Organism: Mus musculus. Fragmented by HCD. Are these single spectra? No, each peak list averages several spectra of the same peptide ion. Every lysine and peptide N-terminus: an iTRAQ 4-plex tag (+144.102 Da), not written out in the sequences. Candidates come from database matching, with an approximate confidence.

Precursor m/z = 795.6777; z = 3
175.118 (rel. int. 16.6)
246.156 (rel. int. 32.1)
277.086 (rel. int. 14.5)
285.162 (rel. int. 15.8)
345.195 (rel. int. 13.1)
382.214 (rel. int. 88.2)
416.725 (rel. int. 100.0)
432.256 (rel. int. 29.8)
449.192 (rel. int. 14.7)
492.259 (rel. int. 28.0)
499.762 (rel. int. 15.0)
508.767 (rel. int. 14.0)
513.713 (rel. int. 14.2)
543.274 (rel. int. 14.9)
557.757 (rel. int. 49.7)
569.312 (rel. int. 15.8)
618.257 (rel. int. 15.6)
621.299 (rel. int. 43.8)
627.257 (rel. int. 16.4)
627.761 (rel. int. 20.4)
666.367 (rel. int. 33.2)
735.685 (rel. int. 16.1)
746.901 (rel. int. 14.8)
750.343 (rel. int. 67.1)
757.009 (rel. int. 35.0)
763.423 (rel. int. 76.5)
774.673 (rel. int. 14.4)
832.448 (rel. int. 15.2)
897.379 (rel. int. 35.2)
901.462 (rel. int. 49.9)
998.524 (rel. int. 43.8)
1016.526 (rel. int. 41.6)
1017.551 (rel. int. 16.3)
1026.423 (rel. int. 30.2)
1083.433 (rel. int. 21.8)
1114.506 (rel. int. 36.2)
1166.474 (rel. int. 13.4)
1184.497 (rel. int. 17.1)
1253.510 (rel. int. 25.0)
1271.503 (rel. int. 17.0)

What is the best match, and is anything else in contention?
EAFEEM[Oxidation]EGTSPSS[Phospho]PPHSVAR, probability 0.98

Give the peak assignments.
y1 +R 175.118; y2 +A 246.156; y4 +SV 432.256; y5 +H 569.312; y5^2 285.162; y6 +P 666.367; y7 +P 763.423; y7^2 382.214; y10 +PSS[Phospho] 1114.506; y10^2 557.757; b2 +EA 345.195; b3 +F 492.259; b4 +E 621.299; b5 +E 750.343; b6 +M[Oxidation] 897.379; b7 +E 1026.423; b8 +G 1083.433; b9 +T 1184.497; y8-H3PO4 832.448; y8-H3PO4^2 416.725; y10-H3PO4 1016.526; y10-H3PO4^2 508.767; b9-H2O 1166.474; b10-H2O 1253.510; internal EM[Oxidation] 277.086

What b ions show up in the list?
b2, b3, b4, b5, b6, b7, b8 and b9.

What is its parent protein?
Tensin-1 (Tns1, E9Q0S6), residues 1106 to 1125.

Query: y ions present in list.
y1, y2, y4, y5, y6, y7 and y10.